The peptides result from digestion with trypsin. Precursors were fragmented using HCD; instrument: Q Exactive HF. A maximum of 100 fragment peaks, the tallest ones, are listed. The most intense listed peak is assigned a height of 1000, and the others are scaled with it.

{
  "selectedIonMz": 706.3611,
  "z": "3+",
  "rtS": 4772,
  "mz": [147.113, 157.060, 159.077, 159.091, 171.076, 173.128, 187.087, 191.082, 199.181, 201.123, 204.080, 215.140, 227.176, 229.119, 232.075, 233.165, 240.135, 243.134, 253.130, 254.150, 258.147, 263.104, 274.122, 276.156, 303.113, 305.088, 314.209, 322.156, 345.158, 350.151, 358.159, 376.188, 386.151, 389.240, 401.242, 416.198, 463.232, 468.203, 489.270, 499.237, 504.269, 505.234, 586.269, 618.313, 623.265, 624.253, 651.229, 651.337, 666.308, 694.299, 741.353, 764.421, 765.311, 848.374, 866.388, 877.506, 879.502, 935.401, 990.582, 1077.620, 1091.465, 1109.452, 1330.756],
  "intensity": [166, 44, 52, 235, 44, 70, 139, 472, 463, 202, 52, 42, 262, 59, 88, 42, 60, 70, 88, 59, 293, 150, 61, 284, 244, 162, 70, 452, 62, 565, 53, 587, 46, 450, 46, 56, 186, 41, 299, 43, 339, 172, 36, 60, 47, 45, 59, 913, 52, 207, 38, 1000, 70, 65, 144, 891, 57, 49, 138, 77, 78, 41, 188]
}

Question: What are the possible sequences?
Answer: YWLC(cam)AATSSSIIIFDLEK, 0.99

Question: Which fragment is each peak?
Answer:
* 147.113 = y1
* 276.156 = y2
* 389.240 = y3
* 504.269 = y4
* 651.337 = y5
* 764.421 = y6
* 877.506 = y7
* 990.582 = y8
* 1077.620 = y9
* 350.151 = b2
* 463.232 = b3
* 623.265 = b4
* 694.299 = b5
* 866.388 = b7
* 258.147 = y2-H2O
* 848.374 = b7-H2O
* 935.401 = b8-H2O
* 322.156 = a2
* 666.308 = a5
* 173.128 = internal-SI-CO
* 199.181 = internal-II-CO
* 201.123 = internal-SI
* 204.080 = internal-C(cam)A-CO
* 215.140 = internal-LE-CO
* 227.176 = internal-II
* 229.119 = internal-DL
* 232.075 = internal-C(cam)A
* 243.134 = internal-LE
* 263.104 = internal-FD
* 274.122 = internal-LC(cam)
* 303.113 = internal-C(cam)AA
* 314.209 = internal-SII
* 345.158 = internal-LC(cam)A
* 358.159 = internal-DLE
* 376.188 = internal-IFD
* 401.242 = internal-SSII
* 416.198 = internal-LC(cam)AA
* 489.270 = internal-IIFD
* 505.234 = internal-FDLE
* 159.091 = imm. W